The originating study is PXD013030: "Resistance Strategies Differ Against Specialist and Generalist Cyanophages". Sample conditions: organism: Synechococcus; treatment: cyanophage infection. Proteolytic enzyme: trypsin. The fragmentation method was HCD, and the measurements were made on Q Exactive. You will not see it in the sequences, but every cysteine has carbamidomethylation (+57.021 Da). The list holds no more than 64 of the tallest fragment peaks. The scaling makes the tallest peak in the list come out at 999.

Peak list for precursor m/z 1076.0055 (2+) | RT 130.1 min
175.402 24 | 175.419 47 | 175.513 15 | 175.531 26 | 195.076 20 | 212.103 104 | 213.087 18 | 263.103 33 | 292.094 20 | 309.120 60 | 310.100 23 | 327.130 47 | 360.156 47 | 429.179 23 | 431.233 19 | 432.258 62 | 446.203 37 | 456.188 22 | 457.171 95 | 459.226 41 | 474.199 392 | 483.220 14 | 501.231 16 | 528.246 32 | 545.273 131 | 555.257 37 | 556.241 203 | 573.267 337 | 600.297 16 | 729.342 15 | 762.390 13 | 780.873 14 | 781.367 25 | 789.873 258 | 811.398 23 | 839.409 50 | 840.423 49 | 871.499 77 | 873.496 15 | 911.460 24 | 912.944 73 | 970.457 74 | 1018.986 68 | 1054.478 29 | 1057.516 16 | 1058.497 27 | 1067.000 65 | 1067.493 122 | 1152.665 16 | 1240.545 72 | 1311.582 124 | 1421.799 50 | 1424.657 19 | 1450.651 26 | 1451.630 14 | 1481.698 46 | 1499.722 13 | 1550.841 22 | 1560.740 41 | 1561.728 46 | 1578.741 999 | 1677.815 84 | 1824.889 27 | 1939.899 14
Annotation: 432.26 is y3 +REK; 811.40 is y6 +TYD; 1054.48 is y8 +NE; 1240.55 is y10 +GE; 1311.58 is y11 +A; 1424.66 is y12 +I; 1481.70 is y13 +G; 1578.74 is y14 +P; 789.87 is y14 2+; 1677.82 is y15 +V; 839.41 is y15 2+; 1824.89 is y16 +F; 912.94 is y16 2+; 1939.90 is y17 +D; 970.46 is y17 2+; 1018.99 is y18 2+ +P; 212.10 is b2 +NP; 327.13 is b3 +D; 474.20 is b4 +F; 573.27 is b5 +V; 840.42 is b8 +PGI; 911.46 is b9 +A; 1560.74 is y14-H2O; 1561.73 is y14-NH3; 780.87 is y14-H2O 2+; 781.37 is y14-NH3 2+; 195.08 is b2-NH3; 309.12 is b3-H2O; 310.10 is b3-NH3; 456.19 is b4-H2O; 457.17 is b4-NH3; 555.26 is b5-H2O; 556.24 is b5-NH3; 446.20 is a4; 545.27 is a5; 1067.00 is p-H2O 2+; 1067.49 is p-NH3 2+; 213.09 is int. PD; 263.10 is int. DF; 360.16 is int. PDF; 459.23 is int. PDFV
Likeliest peptide: NPDFVPGIAGENETYDREK - 99%
Modifications: none
Elemental formula: C93H139N25O34
Calculated mass: 2149.9916 Da
Cleavages seen: 12 of 18
Observed mass: 2149.996 Da